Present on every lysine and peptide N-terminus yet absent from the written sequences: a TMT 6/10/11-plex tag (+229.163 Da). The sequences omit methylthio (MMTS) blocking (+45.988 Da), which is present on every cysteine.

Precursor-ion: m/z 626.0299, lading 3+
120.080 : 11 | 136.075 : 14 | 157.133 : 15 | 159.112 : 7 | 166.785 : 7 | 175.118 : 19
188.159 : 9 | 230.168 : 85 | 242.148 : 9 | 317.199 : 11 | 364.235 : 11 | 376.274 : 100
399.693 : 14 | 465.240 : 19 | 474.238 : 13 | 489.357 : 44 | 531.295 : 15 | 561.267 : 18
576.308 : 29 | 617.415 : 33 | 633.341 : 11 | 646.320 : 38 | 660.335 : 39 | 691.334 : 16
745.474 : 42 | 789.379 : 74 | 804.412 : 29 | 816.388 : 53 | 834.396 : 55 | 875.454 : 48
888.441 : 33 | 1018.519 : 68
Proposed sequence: SVDDTSLAIQQIK, probability 0.99
Chemical formula: C76[13C]8H144N18[15N]2O27 | Error: -2.1 ppm | Intensity explained: 56% | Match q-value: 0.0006 | Protein's organism: Rattus norvegicus | Neutral mass: 1875.068 Da | Residues whose order the peaks leave open: V2-D3, T5-S6, L7-A8
What each peak is: {"y1+ +K": 376.274, "y2+ +I": 489.357, "y3+ +Q": 617.415, "y4+ +Q": 745.474, "b1+ +S": 317.199, "b3+ +VD": 531.295, "b4+ +D": 646.320, "b6+ +TS": 834.396, "b8+ +LA": 1018.519, "b6-H2O+": 816.388, "int. IQ": 242.148, "whole tag": 230.168}

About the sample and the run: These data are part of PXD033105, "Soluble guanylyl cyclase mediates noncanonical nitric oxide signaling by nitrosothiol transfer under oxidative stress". The study's record names Mus musculus and Rattus norvegicus. Cleaved with trypsin. The instrument in this experiment was Q Exactive HF.